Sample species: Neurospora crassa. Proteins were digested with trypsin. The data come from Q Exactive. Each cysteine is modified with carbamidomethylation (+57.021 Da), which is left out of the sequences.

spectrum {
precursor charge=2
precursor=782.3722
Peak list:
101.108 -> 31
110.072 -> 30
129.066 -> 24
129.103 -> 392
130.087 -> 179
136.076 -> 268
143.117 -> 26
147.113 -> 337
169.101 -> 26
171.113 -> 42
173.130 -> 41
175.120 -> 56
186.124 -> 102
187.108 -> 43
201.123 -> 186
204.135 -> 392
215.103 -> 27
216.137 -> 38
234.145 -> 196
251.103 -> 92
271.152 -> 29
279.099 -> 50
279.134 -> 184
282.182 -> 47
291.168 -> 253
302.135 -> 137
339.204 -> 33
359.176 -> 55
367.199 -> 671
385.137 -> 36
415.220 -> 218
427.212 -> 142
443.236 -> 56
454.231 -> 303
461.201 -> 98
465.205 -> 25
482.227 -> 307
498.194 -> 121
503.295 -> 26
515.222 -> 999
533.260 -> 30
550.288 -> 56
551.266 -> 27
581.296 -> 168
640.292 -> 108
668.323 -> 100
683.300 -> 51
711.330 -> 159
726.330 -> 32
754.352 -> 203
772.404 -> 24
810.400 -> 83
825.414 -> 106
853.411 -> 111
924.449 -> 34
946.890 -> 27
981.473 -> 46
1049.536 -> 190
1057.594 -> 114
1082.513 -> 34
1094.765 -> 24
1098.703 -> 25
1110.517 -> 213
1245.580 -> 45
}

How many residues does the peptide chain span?
It has 15 residues.

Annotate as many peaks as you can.
- y1 +K, 147.113
- y2 +S, 234.145
- y3 +G, 291.168
- y4 +Y, 454.231
- y6 +GE, 640.292
- y7 +A, 711.330
- y8 +V, 810.400
- y11 +PAA, 1049.536
- b2 +RN, 271.152
- b4 +ED, 515.222
- b7 +PAA, 754.352
- b8 +V, 853.411
- b8^2, 427.212
- b9 +A, 924.449
- b10 +G, 981.473
- b11 +E, 1110.517
- y1-H2O, 129.103
- y1-NH3, 130.087
- y2-H2O, 216.137
- b4-NH3, 498.194
- int. AG, 129.066
- int. AV-CO, 143.117
- int. AV, 171.113
- int. PAAV, 339.204
- immonium K, 101.108
- immonium Y, 136.076

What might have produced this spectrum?
1) RNEDPAAVAGEYGSK | confident, 99%

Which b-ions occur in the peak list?
b2, b4, b7, b8, b9, b10 and b11.